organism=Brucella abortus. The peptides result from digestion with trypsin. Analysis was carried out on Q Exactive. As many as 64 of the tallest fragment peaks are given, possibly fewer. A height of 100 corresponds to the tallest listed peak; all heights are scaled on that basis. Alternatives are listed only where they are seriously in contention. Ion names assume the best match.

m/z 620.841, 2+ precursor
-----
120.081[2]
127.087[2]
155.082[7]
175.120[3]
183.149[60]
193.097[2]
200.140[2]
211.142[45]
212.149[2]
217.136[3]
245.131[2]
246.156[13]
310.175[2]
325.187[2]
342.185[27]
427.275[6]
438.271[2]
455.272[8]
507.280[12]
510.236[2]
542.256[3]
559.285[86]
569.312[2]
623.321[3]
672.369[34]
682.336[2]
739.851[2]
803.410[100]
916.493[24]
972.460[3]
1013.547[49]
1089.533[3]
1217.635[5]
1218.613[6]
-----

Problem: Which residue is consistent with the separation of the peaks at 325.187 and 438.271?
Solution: The spacing comes out at 113.084. That corresponds to leucine or isoleucine (L/I), residue mass 113.084.

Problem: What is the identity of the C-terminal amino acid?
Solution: Arginine, symbol R.

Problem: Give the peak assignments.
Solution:
y7: 803.410
y5: 559.285
y9: 1013.547
y6: 672.369
int(PIM): 342.185
y8: 916.493
y2: 246.156
y9²⁺: 507.280
int(IPIM): 455.272
y1: 175.120
int(IM-CO): 217.136
y5-NH3: 542.256
b4: 325.187
a3: 200.140
int(IM): 245.131
b6: 569.312
b5: 438.271

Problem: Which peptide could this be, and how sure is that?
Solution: GGIPIMLPSEAR 99%

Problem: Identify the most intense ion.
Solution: m/z 803.410 is labelled y7, which refers to the last 7 residues (MLPSEAR), charge 1+.

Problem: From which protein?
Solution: UPF0434 protein BruAb2_0341 (BruAb2_0341, Q579B2), residues 49 to 60.

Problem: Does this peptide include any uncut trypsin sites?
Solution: Missed sites: 0.